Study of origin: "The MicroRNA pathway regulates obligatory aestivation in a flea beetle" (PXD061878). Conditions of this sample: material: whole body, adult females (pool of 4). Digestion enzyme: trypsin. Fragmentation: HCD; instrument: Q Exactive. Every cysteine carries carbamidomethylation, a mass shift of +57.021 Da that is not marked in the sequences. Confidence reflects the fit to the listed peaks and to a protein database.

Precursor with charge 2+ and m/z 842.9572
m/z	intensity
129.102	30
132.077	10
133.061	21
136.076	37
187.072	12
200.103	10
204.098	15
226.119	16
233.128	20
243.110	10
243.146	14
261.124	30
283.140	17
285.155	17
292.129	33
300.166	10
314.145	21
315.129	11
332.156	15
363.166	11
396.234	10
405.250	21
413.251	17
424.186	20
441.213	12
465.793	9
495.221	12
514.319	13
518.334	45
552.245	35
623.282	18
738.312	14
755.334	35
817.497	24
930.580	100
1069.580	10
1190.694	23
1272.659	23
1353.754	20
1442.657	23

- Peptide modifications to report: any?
  No modification to report.

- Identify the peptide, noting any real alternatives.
    IGNKPPPILPYYQAN: 99%

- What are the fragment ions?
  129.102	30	?
132.077	10	?
133.061	21	y1
136.076	37	immonium Y
187.072	12	y2-NH3
200.103	10	int QA
204.098	15	y2
226.119	16	?
233.128	20	int PY-CO
243.110	10	?
243.146	14	int NK
261.124	30	int PY
283.140	17	?
285.155	17	b3
292.129	33	int YQ
300.166	10	int GNK
314.145	21	y3-H2O
315.129	11	y3-NH3
332.156	15	y3
363.166	11	int YQA
396.234	10	?
405.250	21	int PPPI
413.251	17	b4
424.186	20	int PYY
441.213	12	?
465.793	9	b9²⁺
495.221	12	y4
514.319	13	b10²⁺
518.334	45	int PPPIL
552.245	35	int PYYQ
623.282	18	int PYYQA
738.312	14	y6-NH3
755.334	35	y6
817.497	24	b8
930.580	100	b9
1069.580	10	?
1190.694	23	b11
1272.659	23	y11
1353.754	20	b12
1442.657	23	?

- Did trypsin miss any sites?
  There are none.

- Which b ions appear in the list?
  b3, b4, b8, b9, b10, b11 and b12.